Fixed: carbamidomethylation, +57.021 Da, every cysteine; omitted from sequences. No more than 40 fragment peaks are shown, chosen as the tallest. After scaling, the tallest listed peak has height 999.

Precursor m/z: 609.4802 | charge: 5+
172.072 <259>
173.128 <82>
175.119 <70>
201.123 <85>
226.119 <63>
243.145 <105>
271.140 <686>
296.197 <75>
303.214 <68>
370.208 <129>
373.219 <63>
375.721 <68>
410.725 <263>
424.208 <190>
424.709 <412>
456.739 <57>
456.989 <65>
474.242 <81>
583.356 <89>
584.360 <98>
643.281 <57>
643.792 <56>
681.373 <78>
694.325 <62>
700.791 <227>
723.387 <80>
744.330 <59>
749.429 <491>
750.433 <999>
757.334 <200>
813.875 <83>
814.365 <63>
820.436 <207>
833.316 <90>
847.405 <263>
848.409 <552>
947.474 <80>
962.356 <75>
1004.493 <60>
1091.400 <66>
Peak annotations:
175.119  y1
226.119  b2-H2O
410.725  y7²⁺
723.387  y6
820.436  y7
833.316  b7
962.356  b8
1091.400  b9
Possible peptides:
* KDESEEDEEEPDFAVHSHLPPLHSNR 0.60

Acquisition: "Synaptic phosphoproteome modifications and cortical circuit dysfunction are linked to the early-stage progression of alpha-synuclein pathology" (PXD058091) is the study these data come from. organism=Mus musculus. Recorded for this sample: strain: C57; material: sensorimotor cortex homogenate; treatment: alpha-synuclein preformed fibrils; time: 3 months post-injection; extract: phosphopeptide enrichment (PolyMAC). The protease used was trypsin. Measured on Orbitrap Fusion Lumos (HCD).